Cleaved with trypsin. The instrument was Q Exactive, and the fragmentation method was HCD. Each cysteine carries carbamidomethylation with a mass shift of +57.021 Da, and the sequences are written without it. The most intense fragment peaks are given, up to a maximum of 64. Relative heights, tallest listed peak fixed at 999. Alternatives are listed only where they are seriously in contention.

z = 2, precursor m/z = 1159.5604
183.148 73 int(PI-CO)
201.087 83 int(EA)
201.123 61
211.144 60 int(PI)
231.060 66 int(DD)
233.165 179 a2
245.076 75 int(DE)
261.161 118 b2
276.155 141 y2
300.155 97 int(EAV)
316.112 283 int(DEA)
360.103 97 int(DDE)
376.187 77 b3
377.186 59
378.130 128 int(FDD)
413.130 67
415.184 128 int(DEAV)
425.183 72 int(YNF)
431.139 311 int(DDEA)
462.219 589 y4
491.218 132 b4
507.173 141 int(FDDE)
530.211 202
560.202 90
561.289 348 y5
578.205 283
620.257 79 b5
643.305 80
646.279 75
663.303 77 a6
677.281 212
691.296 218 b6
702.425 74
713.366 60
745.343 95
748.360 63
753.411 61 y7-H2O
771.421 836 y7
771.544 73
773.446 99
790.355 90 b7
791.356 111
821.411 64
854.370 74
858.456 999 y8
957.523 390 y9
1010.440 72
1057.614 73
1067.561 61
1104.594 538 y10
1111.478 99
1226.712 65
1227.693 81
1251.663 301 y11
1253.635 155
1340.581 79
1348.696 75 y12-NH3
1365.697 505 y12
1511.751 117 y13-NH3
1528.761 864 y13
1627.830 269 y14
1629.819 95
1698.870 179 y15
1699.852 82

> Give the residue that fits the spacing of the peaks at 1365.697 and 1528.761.
A gap of 163.064 fits tyrosine (Y), residue mass 163.063.

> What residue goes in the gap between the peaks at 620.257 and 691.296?
Taking the difference yields 71.039, in agreement with alanine (A), residue mass 71.037.

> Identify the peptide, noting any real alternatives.
IFDDEAVYNFFVSPIVGEEK
Match confidence: almost certain